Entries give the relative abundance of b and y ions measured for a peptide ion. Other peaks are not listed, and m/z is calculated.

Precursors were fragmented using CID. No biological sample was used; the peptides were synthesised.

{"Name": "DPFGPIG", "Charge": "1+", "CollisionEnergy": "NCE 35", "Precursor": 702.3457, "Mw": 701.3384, "mz_array": [286.1761, 343.1976, 360.1554, 417.1768, 490.2660, 514.2296, 587.3188, 627.3137], "intensity_array": [240, 190, 80, 170, 170, 60, 100, 999], "annotation": ["y3", "y4", "b3", "b4", "y5", "b5", "y6", "b6"]}

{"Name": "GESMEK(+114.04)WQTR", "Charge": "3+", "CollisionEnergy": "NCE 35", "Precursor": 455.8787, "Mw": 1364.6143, "mz_array": [187.0713, 274.1034, 276.1666, 295.6559, 388.6658, 404.2252, 405.1439, 416.7249, 481.2462, 481.7054, 534.1865, 545.7347, 546.7664, 590.3045, 596.2586, 776.3243], "intensity_array": [100, 10, 70, 40, 40, 130, 30, 70, 30, 90, 20, 40, 70, 999, 20, 20], "annotation": ["b2", "b3", "y2", "y4++", "b6++", "y3", "b4", "y5++", "y6++", "b7++", "b5", "b8++", "y7++", "y4", "b9++", "b6"]}

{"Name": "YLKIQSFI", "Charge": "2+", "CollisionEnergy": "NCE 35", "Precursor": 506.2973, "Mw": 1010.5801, "mz_array": [277.1547, 279.1703, 366.2024, 367.2158, 405.2496, 424.7657, 440.7500, 494.2609, 518.3337, 607.3450, 646.3923, 733.4243, 735.4399, 848.5240, 880.4927], "intensity_array": [310, 110, 160, 30, 80, 20, 430, 60, 80, 120, 370, 190, 999, 40, 470], "annotation": ["b2", "y2", "y3", "b6++", "b3", "y7++", "b7++", "y4", "b4", "y5", "b5", "b6", "y6", "y7", "b7"]}

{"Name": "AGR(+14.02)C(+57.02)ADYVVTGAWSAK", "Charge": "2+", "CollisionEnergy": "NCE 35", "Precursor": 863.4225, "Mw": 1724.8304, "mz_array": [299.1826, 305.1819, 410.2216, 454.2082, 459.2133, 491.2613, 503.7424, 530.2504, 554.2662, 562.2984, 582.7770, 618.2955, 619.3198, 645.2773, 711.3351, 714.3348, 720.3675, 754.8512, 790.3698, 799.3932, 808.3406, 819.4359, 907.4091, 918.5043, 1006.4775, 1081.5676, 1107.5251, 1164.5466, 1196.5946, 1235.5837, 1267.6317, 1421.6631, 1427.6624, 1508.6951, 1579.7322, 1597.7792], "intensity_array": [10, 100, 10, 20, 30, 190, 110, 40, 70, 80, 50, 120, 180, 999, 90, 20, 390, 50, 80, 340, 110, 290, 310, 100, 519, 789, 160, 110, 50, 629, 50, 270, 70, 140, 180, 40], "annotation": ["b3", "y3", "y8++", "b8++", "b4", "y4", "b9++", "b5", "b10++", "y5", "b11++", "b12++", "y6", "b6", "b13++", "y13++", "y7", "b14++", "b15++", "y14++", "b7", "y8", "b8", "y9", "b9", "y10", "b10", "b11", "y11", "b12", "y12", "b13", "y13", "b14", "b15", "y14"]}

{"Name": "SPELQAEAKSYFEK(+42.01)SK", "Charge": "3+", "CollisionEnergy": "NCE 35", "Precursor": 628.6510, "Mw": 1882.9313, "mz_array": [185.0921, 234.1448, 314.1347, 340.6843, 404.2504, 422.2160, 427.2187, 465.7320, 477.7482, 521.2642, 529.7795, 533.2930, 555.2773, 565.2980, 602.7958, 665.3379, 676.3301, 680.3614, 729.3672, 740.8514, 755.3570, 785.9092, 825.9041, 826.3941, 843.4247, 850.4305, 898.9569, 930.4567, 954.4891, 1041.5211, 1058.5516, 1129.5887], "intensity_array": [40, 10, 130, 60, 60, 20, 110, 20, 40, 50, 80, 100, 120, 430, 60, 440, 20, 340, 569, 10, 120, 779, 40, 110, 140, 999, 20, 240, 40, 30, 10, 10], "annotation": ["b2", "y2", "b3", "y5++", "y3", "y6++", "b4", "y7++", "b9++", "b10++", "y8++", "y4", "b5", "y9++", "b11++", "y11++", "b12++", "y5", "y12++", "b13++", "b7", "y13++", "b14++", "b8", "y6", "y14++", "y15++", "y7", "b9", "b10", "y8", "y9"]}

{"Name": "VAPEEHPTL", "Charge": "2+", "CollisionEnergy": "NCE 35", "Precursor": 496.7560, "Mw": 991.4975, "mz_array": [171.1128, 330.2024, 411.7032, 447.2218, 822.3992], "intensity_array": [30, 10, 999, 20, 140], "annotation": ["b2", "y3", "y7++", "y8++", "y7"]}

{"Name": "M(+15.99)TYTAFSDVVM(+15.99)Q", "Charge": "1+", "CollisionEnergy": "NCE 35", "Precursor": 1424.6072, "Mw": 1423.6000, "mz_array": [492.2487, 513.2014, 584.2385, 607.2756, 694.3076, 731.3069, 818.3389, 841.3760, 912.4131, 933.3658, 1013.4608, 1032.4343, 1131.5027, 1176.5242, 1277.5718, 1278.5381], "intensity_array": [91, 54, 73, 54, 418, 127, 109, 545, 309, 436, 254, 854, 999, 254, 36, 799], "annotation": ["y4", "b4", "b5", "y5", "y6", "b6", "b7", "y7", "y8", "b8", "y9", "b9", "b10", "y10", "y11", "b11"]}